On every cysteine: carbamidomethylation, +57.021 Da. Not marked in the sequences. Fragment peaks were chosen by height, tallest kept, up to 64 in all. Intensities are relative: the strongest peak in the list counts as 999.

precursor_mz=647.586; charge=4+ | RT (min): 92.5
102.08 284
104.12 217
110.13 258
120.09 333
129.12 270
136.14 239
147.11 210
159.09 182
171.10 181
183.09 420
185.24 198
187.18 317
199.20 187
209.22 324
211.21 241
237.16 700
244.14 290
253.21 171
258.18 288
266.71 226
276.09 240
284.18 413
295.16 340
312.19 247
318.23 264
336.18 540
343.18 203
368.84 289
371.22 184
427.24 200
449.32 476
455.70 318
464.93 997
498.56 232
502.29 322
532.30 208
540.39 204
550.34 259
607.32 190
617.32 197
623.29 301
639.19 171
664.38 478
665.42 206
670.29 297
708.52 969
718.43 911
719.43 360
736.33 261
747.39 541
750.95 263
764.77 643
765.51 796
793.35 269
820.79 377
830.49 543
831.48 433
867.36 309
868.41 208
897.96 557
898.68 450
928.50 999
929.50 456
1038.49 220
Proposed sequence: HVVITGGEPCIHDLMPLTDLLEK
Chance of being right: 99%
Other possibilities: none close
PTMs: only the fixed ones; Cleavages seen: 16 of 22; Observed mass: 2586.315 Da; Stretches of unproven order: H1-V2, P9-D13
Annotation:
102.08 284 unassigned
104.12 217 immonium M
110.13 258 unassigned
120.09 333 unassigned
129.12 270 y1-H2O+
136.14 239 unassigned
147.11 210 y1+
159.09 182 unassigned
171.10 181 unassigned
183.09 420 unassigned
185.24 198 unassigned
187.18 317 unassigned
199.20 187 unassigned
209.22 324 a2+
211.21 241 unassigned
237.16 700 b2+
244.14 290 unassigned
253.21 171 unassigned
258.18 288 y2-H2O+
266.71 226 unassigned
276.09 240 y2+
284.18 413 unassigned
295.16 340 unassigned
312.19 247 unassigned
318.23 264 b3-H2O+
336.18 540 b3+
343.18 203 unassigned
368.84 289 unassigned
371.22 184 y3-H2O+
427.24 200 unassigned
449.32 476 b4+
455.70 318 unassigned
464.93 997 y8++
498.56 232 unassigned
502.29 322 y4+
532.30 208 b5-H2O+
540.39 204 unassigned
550.34 259 b5+
607.32 190 b6+
617.32 197 y5+
623.29 301 unassigned
639.19 171 unassigned
664.38 478 b7+
665.42 206 b7+ 13C
670.29 297 unassigned
708.52 969 b13++
718.43 911 y6+
719.43 360 y6+ 13C
736.33 261 unassigned
747.39 541 unassigned
750.95 263 unassigned
764.77 643 b14++
765.51 796 unassigned
793.35 269 b8+
820.79 377 unassigned
830.49 543 b15++
831.48 433 y7+
867.36 309 unassigned
868.41 208 unassigned
897.96 557 y15++
898.68 450 unassigned
928.50 999 y8+
929.50 456 y8+ 13C
1038.49 220 unassigned

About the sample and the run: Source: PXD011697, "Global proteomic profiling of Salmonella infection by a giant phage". Digest: trypsin. What were the spectra measured on? Orbitrap Fusion Lumos. MS2 resolution: low (0.5 m/z tolerance).